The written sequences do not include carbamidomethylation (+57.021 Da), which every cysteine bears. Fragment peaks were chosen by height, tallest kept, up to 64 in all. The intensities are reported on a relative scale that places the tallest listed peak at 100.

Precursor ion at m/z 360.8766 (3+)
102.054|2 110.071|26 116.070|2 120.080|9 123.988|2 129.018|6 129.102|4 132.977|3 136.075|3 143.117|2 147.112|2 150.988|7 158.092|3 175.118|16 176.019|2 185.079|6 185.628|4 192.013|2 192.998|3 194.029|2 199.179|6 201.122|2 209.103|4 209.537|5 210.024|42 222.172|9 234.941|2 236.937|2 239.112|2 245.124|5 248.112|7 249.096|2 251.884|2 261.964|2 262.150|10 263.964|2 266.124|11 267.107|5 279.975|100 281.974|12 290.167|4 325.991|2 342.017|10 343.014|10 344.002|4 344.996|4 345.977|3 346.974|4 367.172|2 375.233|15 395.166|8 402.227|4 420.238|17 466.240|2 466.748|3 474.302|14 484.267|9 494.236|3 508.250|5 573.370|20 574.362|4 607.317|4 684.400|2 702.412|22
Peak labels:
110.071,imm. H
702.412,y6
573.370,y5
420.238,y7 2+
175.118,y1
375.233,y3
474.302,y4
266.124,internal GAH
262.150,y2
484.267,y9 2+
395.166,internal GAHE
245.124,y2-NH3
508.250,b5
607.317,b6
158.092,y1-NH3
684.400,y6-H2O
102.054,imm. E
143.117,a2
Proposed peptide: LGAHEVVISR (0.99)
Modifications: none
Formula: C47H81N15O14
Calculated monoisotopic mass: 1079.6087 Da
Error: -0.7 ppm
Bonds covered: 8 of 9
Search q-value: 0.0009
Neutral mass: 1079.608 Da

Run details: Digest: trypsin. The data come from Q Exactive HF-X.